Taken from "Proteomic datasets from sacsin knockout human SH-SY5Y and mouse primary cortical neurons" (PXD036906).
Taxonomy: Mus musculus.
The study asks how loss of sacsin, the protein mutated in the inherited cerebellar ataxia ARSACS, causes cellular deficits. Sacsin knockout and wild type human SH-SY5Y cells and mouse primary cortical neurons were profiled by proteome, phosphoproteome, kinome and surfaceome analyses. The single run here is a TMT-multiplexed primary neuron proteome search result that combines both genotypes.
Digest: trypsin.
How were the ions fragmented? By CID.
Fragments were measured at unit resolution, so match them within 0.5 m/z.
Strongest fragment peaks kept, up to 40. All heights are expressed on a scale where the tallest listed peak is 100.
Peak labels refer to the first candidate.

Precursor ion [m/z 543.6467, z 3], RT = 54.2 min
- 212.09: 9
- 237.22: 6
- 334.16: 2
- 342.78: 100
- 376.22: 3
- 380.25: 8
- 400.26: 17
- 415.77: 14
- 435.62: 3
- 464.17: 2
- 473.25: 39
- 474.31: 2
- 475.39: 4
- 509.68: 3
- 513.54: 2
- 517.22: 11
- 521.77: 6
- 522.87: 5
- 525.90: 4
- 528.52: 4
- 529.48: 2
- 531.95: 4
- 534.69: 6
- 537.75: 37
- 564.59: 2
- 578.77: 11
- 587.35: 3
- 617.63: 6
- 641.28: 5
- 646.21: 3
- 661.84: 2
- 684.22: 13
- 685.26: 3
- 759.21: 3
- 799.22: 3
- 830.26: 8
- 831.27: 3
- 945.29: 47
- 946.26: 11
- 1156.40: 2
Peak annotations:
ion	m/z
y1	376.22
y2	473.25
y2++	237.22
y3	587.35
y4	684.22
y4++	342.78
y5	799.22
y5++	400.26
y6++	435.62
b3	517.22
b4	646.21
b5	759.21
b5++	380.25
b6	830.26
b6++	415.77
b7	945.29
b8++	521.77
b9	1156.40
b9++	578.77
b7-H2O++	464.17
precursor-H2O+++	537.75
y2 isotope	474.31
y4 isotope	685.26
b6 isotope	831.27
b7 isotope	946.26
Shortlist:
- (+229.16)-SLSELADPNPK(+229.16) - 0.99
Chemical formula: C66[13C]8H123N15[15N]2O23 | Calculated monoisotopic mass: 1627.9187 Da | Intensity explained: 85% | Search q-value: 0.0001 | Source protein: PH and SEC7 domain-containing protein 1 (Psd, Q5DTT2) | Location: 720-730 | Protein's organism: Mus musculus | Measured neutral mass: 1627.918 Da